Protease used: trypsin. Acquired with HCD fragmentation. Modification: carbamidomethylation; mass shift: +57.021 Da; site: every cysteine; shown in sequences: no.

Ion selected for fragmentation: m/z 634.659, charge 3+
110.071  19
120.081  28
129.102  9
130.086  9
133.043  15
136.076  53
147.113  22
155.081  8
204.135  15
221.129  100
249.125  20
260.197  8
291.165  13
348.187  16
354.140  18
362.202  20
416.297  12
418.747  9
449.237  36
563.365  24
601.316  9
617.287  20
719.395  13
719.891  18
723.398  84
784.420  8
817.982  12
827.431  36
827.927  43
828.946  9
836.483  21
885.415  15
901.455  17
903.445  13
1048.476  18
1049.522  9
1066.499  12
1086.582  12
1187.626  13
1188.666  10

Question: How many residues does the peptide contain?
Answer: A total of 15 residues.

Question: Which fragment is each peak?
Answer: 221.129 (a_2); 723.398 (y_5); 136.076 (imm Y); 827.927 (y_13^2+ isotope); 827.431 (y_13^2+); 120.081 (imm F); 563.365 (y_4); 147.113 (y_1); 836.483 (y_6); 249.125 (b_2); 362.202 (y_5^2+); 110.071 (imm H); 719.891 (y_11^2+ isotope); 1048.476 (b_9-18); 354.140 (internal SEH); 885.415 (b_8-18); 133.043 (imm C(cam)); 719.395 (y_11^2+); 1187.626 (y_9); 1086.582 (y_8); 1066.499 (b_9); 416.297 (y_3); 418.747 (y_6^2+); 129.102 (y_1-18); 130.086 (y_1-17)

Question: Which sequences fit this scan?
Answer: TFSEHLTSYICFLRK (confidence 0.99)

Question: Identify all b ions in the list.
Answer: b2 and b9.

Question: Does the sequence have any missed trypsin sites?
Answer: 1 missed, following R14.